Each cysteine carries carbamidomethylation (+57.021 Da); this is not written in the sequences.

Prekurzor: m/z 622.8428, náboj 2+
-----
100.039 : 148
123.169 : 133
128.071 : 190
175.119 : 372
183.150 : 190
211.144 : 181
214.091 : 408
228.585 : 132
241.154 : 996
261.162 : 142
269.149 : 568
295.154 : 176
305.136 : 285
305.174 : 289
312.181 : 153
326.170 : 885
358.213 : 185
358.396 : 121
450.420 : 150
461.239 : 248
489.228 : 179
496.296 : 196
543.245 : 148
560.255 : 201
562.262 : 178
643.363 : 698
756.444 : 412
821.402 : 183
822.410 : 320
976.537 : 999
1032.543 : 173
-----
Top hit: [+26.0157]-LEGYIFALHR (prob. 90%)
Modifications: an acetaldehyde adduct on the N-terminus
Mass error: -0.2 ppm
Intensity explained: 61%
Protein: Cystatin fetuin-B-type domain-containing protein (A0AAQ4NSP6)
Measured neutral mass: 1243.671 Da
Annotated peaks:
175.119: y1
312.181: y2
496.296: y4
643.363: y5
756.444: y6
976.537: y8
269.149: b2
326.170: b3
489.228: b4
295.154: y2-NH3
241.154: a2
461.239: a4

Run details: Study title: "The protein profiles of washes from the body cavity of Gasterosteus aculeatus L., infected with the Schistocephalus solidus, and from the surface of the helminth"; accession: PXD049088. Species in the dataset: Gasterosteus aculeatus and Schistocephalus solidus. The study characterises excretory–secretory proteins likely involved in the interaction between the tapeworm Schistocephalus solidus and its intermediate host, the three-spined stickleback. Combined washes of the body cavity of infected fish and of the parasite surface (samples 5–8) were compared with body cavity washes of uninfected fish (samples 1–4) by nLC–MS/MS. Digestion protease: trypsin. Instrument: Q Exactive HF-X.